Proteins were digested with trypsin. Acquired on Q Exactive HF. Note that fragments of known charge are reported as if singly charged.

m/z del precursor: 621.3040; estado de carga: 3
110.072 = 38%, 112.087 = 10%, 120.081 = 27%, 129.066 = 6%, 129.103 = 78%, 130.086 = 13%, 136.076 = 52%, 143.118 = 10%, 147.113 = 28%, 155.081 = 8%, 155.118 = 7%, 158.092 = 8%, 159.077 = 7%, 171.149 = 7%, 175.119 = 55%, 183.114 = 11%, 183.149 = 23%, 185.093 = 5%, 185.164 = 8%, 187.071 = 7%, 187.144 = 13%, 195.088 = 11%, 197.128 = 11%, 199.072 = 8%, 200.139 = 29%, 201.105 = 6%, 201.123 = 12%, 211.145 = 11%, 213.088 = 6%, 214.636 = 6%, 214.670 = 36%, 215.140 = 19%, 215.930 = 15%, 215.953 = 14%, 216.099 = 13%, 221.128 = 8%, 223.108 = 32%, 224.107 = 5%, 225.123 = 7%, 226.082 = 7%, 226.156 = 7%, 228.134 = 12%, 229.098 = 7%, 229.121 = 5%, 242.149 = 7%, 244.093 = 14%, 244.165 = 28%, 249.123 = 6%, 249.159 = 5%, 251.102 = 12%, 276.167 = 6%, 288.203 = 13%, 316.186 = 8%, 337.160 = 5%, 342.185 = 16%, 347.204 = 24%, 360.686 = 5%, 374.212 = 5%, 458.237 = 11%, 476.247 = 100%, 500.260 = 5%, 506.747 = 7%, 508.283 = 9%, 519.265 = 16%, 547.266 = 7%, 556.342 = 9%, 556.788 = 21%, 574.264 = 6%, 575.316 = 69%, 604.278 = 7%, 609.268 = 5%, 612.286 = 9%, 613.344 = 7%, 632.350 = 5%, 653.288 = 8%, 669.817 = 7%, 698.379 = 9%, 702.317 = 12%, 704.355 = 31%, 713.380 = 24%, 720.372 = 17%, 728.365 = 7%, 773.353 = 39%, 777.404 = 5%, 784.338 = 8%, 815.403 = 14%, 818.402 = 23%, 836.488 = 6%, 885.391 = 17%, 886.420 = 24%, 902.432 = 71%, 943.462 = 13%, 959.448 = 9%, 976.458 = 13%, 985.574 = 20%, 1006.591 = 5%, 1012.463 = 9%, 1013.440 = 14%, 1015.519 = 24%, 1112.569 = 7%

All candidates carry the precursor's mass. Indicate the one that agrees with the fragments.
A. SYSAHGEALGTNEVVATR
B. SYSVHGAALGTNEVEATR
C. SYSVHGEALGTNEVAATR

The answer is SYSVHGAALGTNEVEATR, option B. Ion types: b and y; matched: 4 for A, 12 for B and 5 for C.

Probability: 99%
Ion assignments: imm(H) = 110.072, imm(R-NH3) = 112.087, imm(Y) = 136.076, y1-NH3 = 158.092, y1 = 175.119, a2 = 223.108, int. ALG = 242.149, b2 = 251.102, y2 = 276.167, int. HGAA = 337.160, y3 = 347.204, y4-H2O = 458.237, y4 = 476.247, b5 = 574.264, y5 = 575.316, b7 = 702.317, y6 = 704.355, b8 = 773.353, y7 = 818.402, b10 = 943.462, y9-NH3 = 959.448